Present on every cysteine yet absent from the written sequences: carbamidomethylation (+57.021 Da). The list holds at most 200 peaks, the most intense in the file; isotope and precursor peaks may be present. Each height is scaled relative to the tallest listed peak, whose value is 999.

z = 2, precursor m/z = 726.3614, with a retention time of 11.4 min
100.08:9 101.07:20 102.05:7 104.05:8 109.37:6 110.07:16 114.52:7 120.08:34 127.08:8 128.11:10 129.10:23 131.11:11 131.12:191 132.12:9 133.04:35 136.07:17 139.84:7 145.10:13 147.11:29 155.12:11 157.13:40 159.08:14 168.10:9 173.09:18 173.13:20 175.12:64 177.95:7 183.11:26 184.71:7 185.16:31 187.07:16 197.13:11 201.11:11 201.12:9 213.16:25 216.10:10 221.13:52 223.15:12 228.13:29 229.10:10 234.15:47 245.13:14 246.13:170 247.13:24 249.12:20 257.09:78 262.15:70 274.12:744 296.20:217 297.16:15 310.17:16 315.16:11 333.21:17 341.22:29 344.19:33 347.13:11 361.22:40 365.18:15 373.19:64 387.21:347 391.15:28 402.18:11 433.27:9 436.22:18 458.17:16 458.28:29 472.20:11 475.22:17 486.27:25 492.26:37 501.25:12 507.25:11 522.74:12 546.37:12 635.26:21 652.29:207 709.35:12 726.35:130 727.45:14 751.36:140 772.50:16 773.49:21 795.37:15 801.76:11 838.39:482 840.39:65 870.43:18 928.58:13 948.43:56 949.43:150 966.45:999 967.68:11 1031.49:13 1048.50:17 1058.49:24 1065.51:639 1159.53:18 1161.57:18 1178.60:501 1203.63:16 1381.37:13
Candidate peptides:
* LCLVQSVCMVSR, high
Elemental formula: C59H106N18O18S3; Calculated monoisotopic mass: 1450.7095 Da; Precursor error: -0.8 ppm; Explained intensity: 76%; Bond coverage: 10 of 11; Residues whose order the peaks leave open: L1-C2
Peak assignments:
  175.12 y1
  262.15 y2
  361.22 y3
  492.26 y4
  652.29 y5
  751.36 y6
  838.39 y7
  966.45 y8
  1065.51 y9
  1178.60 y10
  274.12 b2
  387.21 b3
  486.27 b4
  245.13 y2-NH3
  344.19 y3-NH3
  635.26 y5-NH3
  948.43 y8-H2O
  949.43 y8-NH3
  1161.57 y10-NH3
  246.13 a2
  458.28 a4
  185.16 internal-LV-CO
  213.16 internal-LV
  216.10 internal-QS
  228.13 internal-VQ
  315.16 internal-VQS
  341.22 internal-LVQ
  373.19 internal-CLV
  391.15 internal-VCM
  501.25 internal-CLVQ
  101.07 immonium Q
  104.05 immonium M
  133.04 immonium C(cam)
  247.13 a2 M+1

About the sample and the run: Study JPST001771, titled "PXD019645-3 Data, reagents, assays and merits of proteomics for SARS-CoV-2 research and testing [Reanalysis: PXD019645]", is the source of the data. The sample: material: cells. Cleavage enzyme: trypsin. MS instrument: Orbitrap Fusion Lumos.